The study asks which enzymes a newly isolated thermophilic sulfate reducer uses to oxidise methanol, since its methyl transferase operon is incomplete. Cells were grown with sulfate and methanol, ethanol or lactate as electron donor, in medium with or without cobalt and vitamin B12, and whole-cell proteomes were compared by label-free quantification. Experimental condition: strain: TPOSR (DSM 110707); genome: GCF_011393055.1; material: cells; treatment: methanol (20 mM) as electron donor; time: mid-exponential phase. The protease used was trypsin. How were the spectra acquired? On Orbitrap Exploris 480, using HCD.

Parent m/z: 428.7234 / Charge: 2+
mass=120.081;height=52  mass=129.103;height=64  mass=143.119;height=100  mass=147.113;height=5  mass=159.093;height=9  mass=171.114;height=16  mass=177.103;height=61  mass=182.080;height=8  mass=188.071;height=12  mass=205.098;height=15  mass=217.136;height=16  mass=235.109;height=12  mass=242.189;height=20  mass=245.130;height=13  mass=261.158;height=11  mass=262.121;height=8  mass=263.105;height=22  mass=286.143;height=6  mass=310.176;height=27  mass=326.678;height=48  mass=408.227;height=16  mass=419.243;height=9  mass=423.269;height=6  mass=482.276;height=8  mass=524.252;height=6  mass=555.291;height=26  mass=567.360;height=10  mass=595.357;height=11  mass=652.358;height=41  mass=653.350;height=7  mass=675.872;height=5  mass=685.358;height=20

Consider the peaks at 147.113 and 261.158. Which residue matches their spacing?
It works out to 114.045, which fits asparagine (N) (residue mass 114.043).

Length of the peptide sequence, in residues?
A total of 7 residues.

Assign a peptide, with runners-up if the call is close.
GFPFFNK
Estimated confidence: confident, 99%
Not ruled out: none

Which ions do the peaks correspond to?
ion	m/z
imm(F)	120.081
y1-H2O	129.103
y1	147.113
a2	177.103
b2	205.098
y2	261.158
y5++	326.678
y3	408.227
y4	555.291
y5	652.358

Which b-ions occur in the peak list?
b2.

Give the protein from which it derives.
CoB--CoM heterodisulfide reductase subunit C (SAMN02745219_00974, A0A1M6DMA6, Desulfofundulus thermosubterraneus), residues 51 to 57.